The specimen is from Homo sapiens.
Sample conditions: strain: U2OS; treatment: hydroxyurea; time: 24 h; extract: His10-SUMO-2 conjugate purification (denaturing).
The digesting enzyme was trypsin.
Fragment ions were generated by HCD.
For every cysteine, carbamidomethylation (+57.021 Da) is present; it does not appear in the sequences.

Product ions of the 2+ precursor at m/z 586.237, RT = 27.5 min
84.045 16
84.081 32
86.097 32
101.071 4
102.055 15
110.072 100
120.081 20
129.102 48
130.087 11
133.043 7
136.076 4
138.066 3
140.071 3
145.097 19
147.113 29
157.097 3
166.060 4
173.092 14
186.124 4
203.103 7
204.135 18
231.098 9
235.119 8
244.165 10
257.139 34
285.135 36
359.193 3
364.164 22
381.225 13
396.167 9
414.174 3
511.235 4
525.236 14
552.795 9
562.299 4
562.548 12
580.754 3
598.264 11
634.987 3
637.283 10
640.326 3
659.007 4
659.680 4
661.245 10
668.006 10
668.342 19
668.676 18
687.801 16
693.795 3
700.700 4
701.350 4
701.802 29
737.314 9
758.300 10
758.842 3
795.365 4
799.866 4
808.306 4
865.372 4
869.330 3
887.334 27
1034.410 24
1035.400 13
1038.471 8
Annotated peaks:
ion	m/z
y(1) +K	147.11
y(2) +G	204.14
y(3) +C	364.16
y(4) +F	511.24
y(5) +S	598.26
y(6) +C	758.30
y(7) +E	887.33
y(8) +F	1034.41
b(2) +HF	285.14
b(3) +E	414.17
b(5) +CS	661.25
b(6) +F	808.31
y(1)-H2O	129.10
y(1)-NH3	130.09
y(2)-H2O	186.12
y(7)-H2O	869.33
b(3)-H2O	396.17
a(2)	257.14
immonium E-H2O	84.05
immonium K-NH3	84.08
immonium E	102.06
immonium H	110.07
immonium F	120.08
immonium C(cam)	133.04
Interpretation: HFECSFCGK (prob. 0.99)
Molecular formula: C50H70N14O15S2 | Calculated monoisotopic mass: 1170.4587 Da | Matched intensity: 58% | Taxon: Homo sapiens